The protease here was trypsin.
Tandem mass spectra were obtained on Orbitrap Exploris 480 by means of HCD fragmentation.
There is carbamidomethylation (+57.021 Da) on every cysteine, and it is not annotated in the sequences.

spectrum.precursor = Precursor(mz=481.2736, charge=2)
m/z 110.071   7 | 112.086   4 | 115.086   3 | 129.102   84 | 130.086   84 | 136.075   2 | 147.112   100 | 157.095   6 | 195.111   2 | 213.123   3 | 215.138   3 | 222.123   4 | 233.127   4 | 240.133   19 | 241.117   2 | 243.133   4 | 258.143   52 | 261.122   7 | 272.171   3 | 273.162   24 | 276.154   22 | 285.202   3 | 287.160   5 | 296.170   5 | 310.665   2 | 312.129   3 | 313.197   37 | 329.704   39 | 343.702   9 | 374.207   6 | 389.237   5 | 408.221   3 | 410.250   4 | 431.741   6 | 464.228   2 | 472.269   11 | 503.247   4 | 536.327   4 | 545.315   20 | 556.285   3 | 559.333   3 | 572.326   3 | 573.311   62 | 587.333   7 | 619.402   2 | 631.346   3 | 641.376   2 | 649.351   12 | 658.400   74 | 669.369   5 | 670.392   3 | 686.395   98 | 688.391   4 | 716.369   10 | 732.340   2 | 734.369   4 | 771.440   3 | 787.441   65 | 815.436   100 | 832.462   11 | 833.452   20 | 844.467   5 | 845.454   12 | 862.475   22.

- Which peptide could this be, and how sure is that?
  1. VGRPYLEK - 0.99

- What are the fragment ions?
  112.086 immonium R-NH3 | 129.102 a2 | 130.086 y1-NH3 | 136.075 immonium Y | 147.112 y1 | 157.095 b2 | 215.138 int LE-CO | 233.127 int PY-CO | 243.133 int LE | 258.143 y2-H2O | 261.122 int PY | 276.154 y2 | 285.202 a3 | 287.160 b5++ | 296.170 b3-NH3 | 313.197 b3 | 343.702 b6++ | 374.207 int PYL | 389.237 y3 | 408.221 b7++ | 410.250 b4 | 431.741 y7++ | 472.269 precursor-H2O++ | 503.247 int PYLE | 545.315 a5 | 556.285 b5-NH3 | 573.311 b5 | 631.346 y5-H2O | 649.351 y5 | 658.400 a6 | 669.369 b6-NH3 | 686.395 b6 | 787.441 y6-H2O | 815.436 b7 | 844.467 y7-H2O | 845.454 y7-NH3 | 862.475 y7

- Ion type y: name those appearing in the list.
  y1, y2, y3, y5 and y7.

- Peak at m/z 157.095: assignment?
  The peak at m/z 157.095 is b2: the first 2 residues (VG), charge 1+.

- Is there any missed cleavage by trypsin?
  There are none.

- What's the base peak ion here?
  That peak, m/z 815.436, is b7: the first 7 residues (VGRPYLE), charge 1+.